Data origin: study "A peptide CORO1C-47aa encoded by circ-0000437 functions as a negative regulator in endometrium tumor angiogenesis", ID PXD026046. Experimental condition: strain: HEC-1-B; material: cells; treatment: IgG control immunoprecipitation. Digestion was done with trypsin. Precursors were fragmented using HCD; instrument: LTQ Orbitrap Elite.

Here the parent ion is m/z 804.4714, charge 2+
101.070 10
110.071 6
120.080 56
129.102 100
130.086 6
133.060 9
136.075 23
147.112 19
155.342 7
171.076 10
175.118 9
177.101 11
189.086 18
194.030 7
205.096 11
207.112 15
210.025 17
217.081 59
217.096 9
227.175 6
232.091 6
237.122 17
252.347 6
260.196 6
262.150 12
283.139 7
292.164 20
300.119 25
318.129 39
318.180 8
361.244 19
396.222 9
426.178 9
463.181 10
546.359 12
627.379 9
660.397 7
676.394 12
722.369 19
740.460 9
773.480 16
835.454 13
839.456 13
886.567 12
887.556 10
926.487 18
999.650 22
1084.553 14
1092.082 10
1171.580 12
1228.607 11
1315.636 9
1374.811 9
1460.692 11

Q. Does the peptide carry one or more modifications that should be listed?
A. No, nothing to report.

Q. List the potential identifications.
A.
1. TDTYKLILNGKTLK: 0.99

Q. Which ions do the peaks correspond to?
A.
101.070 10 ?
110.071 6 ?
120.080 56 ?
129.102 100 y1-H2O
130.086 6 y1-NH3
133.060 9 ?
136.075 23 immonium Y
147.112 19 y1
155.342 7 ?
171.076 10 ?
175.118 9 ?
177.101 11 ?
189.086 18 a2
194.030 7 ?
205.096 11 ?
207.112 15 ?
210.025 17 ?
217.081 59 b2
217.096 9 ?
227.175 6 ?
232.091 6 ?
237.122 17 ?
252.347 6 ?
260.196 6 y2
262.150 12 ?
283.139 7 ?
292.164 20 ?
300.119 25 b3-H2O
318.129 39 b3
318.180 8 ?
361.244 19 y3
396.222 9 ?
426.178 9 ?
463.181 10 b4-H2O
546.359 12 y5
627.379 9 ?
660.397 7 y6
676.394 12 ?
722.369 19 b6
740.460 9 ?
773.480 16 y7
835.454 13 b7
839.456 13 ?
886.567 12 y8
887.556 10 ?
926.487 18 ?
999.650 22 y9
1084.553 14 ?
1092.082 10 ?
1171.580 12 ?
1228.607 11 ?
1315.636 9 ?
1374.811 9 ?
1460.692 11 ?

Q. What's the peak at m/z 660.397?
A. The peak at m/z 660.397 is y6: the last 6 residues (NGKTLK), charge 1+.

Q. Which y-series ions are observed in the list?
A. y1, y2, y3, y5, y6, y7, y8 and y9.

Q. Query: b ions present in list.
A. b2, b3, b6 and b7.

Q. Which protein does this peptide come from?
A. Immunoglobulin G-binding protein G (spg, P06654, Streptococcus sp.), residues 226 to 239.